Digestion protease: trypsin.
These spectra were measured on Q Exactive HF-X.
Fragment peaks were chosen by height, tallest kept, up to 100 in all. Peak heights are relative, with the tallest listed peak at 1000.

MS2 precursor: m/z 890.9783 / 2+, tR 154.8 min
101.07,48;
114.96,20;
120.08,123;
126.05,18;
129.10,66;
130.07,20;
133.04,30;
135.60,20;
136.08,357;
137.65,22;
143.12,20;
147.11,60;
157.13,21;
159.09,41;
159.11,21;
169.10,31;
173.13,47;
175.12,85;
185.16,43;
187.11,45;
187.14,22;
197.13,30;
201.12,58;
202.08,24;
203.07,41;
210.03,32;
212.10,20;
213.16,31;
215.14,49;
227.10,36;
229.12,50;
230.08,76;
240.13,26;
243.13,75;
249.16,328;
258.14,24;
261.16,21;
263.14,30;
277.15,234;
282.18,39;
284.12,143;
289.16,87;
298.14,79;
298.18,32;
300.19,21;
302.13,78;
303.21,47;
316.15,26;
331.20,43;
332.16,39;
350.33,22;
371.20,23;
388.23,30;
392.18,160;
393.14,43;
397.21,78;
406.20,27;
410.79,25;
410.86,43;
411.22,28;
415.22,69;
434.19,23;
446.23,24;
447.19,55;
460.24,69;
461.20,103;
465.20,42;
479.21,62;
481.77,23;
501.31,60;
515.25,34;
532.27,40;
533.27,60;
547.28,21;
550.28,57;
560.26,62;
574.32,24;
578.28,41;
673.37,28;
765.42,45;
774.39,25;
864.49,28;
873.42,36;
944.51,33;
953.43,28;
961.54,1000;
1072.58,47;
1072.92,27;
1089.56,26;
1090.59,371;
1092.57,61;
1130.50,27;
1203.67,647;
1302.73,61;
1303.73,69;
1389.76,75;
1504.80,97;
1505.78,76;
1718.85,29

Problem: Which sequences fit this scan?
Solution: YLDSVLEPVTYLVGGR (99%)

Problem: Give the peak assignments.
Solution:
mz,ion
175.12,y1
289.16,y3
388.23,y4
501.31,y5
765.42,y7
864.49,y8
961.54,y9
1090.59,y10
1203.67,y11
1302.73,y12
1389.76,y13
1504.80,y14
277.15,b2
392.18,b3
479.21,b4
578.28,b5
371.20,y4-NH3
944.51,y9-NH3
1072.58,y10-H2O
461.20,b4-H2O
560.26,b5-H2O
249.16,a2
550.28,a5
159.11,internal SV-CO
169.10,internal SV-H2O
173.13,internal VT-CO
185.16,internal VL-CO
187.11,internal SV
197.13,internal PV
201.12,internal VT
203.07,internal DS
213.16,internal VL
215.14,internal LE-CO
227.10,internal EP
229.12,internal LD
243.13,internal LE
282.18,internal SVL-H2O
284.12,internal DSV-H2O
298.14,internal LDS-H2O
298.18,internal PVT
300.19,internal SVL
302.13,internal DSV
316.15,internal LDS
415.22,internal LDSV
574.32,internal PVTYL
136.08,imm(Y)
1303.73,y12 iso1

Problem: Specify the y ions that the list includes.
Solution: y1, y3, y4, y5, y7, y8, y9, y10, y11, y12, y13 and y14.

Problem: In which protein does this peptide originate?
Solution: glutamate--tRNA ligase (DPMN_099583, A0A9D4LF73, Dreissena polymorpha), residues 100 to 115.

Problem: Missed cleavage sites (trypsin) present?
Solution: None.